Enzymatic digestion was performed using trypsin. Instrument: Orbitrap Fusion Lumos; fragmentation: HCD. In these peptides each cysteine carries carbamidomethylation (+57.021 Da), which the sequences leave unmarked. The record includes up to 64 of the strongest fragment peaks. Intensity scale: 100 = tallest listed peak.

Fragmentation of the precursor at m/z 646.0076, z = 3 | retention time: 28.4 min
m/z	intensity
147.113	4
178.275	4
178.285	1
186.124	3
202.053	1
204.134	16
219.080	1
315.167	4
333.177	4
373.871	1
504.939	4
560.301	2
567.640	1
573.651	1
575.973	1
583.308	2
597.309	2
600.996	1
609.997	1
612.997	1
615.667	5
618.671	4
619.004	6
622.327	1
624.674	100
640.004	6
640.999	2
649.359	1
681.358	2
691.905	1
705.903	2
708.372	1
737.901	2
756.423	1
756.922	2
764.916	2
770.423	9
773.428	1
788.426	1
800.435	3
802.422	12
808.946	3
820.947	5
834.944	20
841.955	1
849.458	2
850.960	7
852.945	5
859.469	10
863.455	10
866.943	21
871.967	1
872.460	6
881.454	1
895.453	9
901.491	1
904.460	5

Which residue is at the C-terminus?
K, that is, lysine.

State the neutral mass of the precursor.
1935.001 Da. Working: subtract the proton mass 1.00728 from the m/z, then multiply by 3.

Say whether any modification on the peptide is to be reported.
Yes, as follows: oxidation on M2.

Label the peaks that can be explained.
y1 +K = 147.113, y2 +G = 204.134, y3 +E = 333.177, y13++ = 773.428, y14++ +A = 808.946, y15++ +T = 859.469, y16+++ +M[Oxidation] = 622.327, b2 +AM[Oxidation] = 219.080, b12++ = 681.358, b13++ +L = 737.901, b14++ +E = 802.422, b15++ +E = 866.943, b16++ +G = 895.453, y2-H2O = 186.124, y3-H2O = 315.167, y12-NH3++ = 708.372, y13-NH3++ = 764.916, y14-NH3++ = 800.435, y15-NH3++ = 850.960, prec-CH4SO+++ = 624.674, prec-H2O+++ = 640.004

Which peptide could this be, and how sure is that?
AM[Oxidation]TALARFRQAQLEEGK
Confidence in the match: 99%
Competing matches: none close